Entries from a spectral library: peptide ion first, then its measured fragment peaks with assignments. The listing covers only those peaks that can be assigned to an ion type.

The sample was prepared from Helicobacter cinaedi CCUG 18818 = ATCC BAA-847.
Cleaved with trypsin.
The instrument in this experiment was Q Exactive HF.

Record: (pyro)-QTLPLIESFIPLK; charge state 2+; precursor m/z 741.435
<mz>120.0810</mz><i>15</i> imm. F
<mz>129.1023</mz><i>8</i> y1-H2O
<mz>130.0865</mz><i>9</i> y1-NH3
<mz>147.1127</mz><i>18</i> y1
<mz>183.1492</mz><i>54</i> internal LP-CO
<mz>211.1439</mz><i>43</i> internal LP
<mz>260.1960</mz><i>8</i> y2
<mz>324.2287</mz><i>9</i> internal LPL
<mz>357.2493</mz><i>100</i> y3
<mz>395.2289</mz><i>8</i> a4
<mz>423.2228</mz><i>44</i> b4
<mz>453.2704</mz><i>13</i> internal PLIE
<mz>470.3356</mz><i>7</i> y4
<mz>508.3155</mz><i>15</i> a5
<mz>536.3054</mz><i>19</i> b5
<mz>704.4338</mz><i>13</i> y6
<mz>833.4719</mz><i>26</i> y7
<mz>946.5558</mz><i>32</i> y8
<mz>1059.6288</mz><i>14</i> y9
<mz>1156.6952</mz><i>8</i> y10
Est. probability: 99%

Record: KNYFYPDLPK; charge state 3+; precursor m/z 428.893
<mz>120.0810</mz><i>19</i> imm. F
<mz>129.1025</mz><i>15</i> y1-H2O
<mz>130.0865</mz><i>6</i> y1-NH3
<mz>136.0758</mz><i>100</i> imm. Y
<mz>147.1128</mz><i>12</i> y1
<mz>185.0917</mz><i>4</i> internal PD-CO
<mz>213.0870</mz><i>24</i> internal PD
<mz>226.1185</mz><i>6</i> b2-NH3
<mz>226.1548</mz><i>8</i> y2-H2O
<mz>243.1453</mz><i>5</i> b2
<mz>244.1657</mz><i>48</i> y2
<mz>250.1187</mz><i>3</i> internal NY-CO
<mz>278.1144</mz><i>4</i> internal NY
<mz>283.1442</mz><i>3</i> internal YF-CO
<mz>285.1679</mz><i>9</i> y5²⁺
<mz>311.1385</mz><i>2</i> internal YF
<mz>326.1716</mz><i>9</i> internal PDL
<mz>357.2494</mz><i>11</i> y3
<mz>388.1968</mz><i>6</i> b3-H2O
<mz>389.1820</mz><i>5</i> b3-NH3
<mz>406.2074</mz><i>8</i> b3
<mz>425.1826</mz><i>9</i> internal NYF
<mz>472.2796</mz><i>7</i> y4
<mz>525.2830</mz><i>5</i> a4
<mz>535.2653</mz><i>4</i> b4-H2O
<mz>536.2517</mz><i>10</i> b4-NH3
<mz>553.2774</mz><i>17</i> b4
<mz>569.3308</mz><i>27</i> y5
Est. probability: 99%